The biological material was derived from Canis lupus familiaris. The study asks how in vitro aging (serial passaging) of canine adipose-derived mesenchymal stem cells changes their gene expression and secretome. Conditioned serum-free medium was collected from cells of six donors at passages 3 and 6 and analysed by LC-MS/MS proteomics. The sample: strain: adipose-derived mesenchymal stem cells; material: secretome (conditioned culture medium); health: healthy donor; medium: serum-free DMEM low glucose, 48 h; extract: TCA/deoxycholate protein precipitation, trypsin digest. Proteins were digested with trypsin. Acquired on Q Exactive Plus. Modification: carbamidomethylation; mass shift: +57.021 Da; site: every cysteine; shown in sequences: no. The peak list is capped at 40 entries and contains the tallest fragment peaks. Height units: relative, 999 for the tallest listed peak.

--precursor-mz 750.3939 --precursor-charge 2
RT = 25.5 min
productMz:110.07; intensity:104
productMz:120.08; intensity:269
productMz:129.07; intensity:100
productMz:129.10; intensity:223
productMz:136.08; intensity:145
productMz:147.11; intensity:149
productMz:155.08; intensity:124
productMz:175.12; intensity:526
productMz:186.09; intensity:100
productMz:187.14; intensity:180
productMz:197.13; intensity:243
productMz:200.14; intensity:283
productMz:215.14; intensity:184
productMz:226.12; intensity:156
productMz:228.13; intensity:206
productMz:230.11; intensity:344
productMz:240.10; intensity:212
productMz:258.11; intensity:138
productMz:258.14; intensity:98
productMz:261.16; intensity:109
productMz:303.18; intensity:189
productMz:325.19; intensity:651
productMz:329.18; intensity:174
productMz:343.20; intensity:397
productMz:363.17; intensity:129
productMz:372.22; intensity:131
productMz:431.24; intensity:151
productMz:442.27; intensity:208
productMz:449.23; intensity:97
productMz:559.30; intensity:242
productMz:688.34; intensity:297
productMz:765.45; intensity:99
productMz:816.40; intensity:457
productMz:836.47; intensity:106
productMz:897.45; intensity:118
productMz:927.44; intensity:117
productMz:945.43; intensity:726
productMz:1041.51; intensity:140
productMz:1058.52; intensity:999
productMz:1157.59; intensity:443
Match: LTQVLEQEQQQR
Match probability: 0.99
Runners-up: none close
Mods: none
Molecular formula: C62H106N20O23
Calculated monoisotopic mass: 1498.7740 Da
Backbone bonds with an ion: 10 of 11
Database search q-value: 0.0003
Order taken from the database: L1-T2
Peak annotations: [(175.12, "y1"), (303.18, "y2"), (431.24, "y3"), (559.30, "y4"), (688.34, "y5"), (816.40, "y6"), (945.43, "y7"), (1058.52, "y8"), (1157.59, "y9"), (215.14, "b2"), (343.20, "b3"), (442.27, "b4"), (197.13, "b2-18"), (325.19, "b3-18"), (187.14, "a2"), (200.14, "int. QV-28"), (228.13, "int. QV"), (230.11, "int. TQ"), (240.10, "int. EQ-18"), (258.11, "int. EQ"), (329.18, "int. TQV")]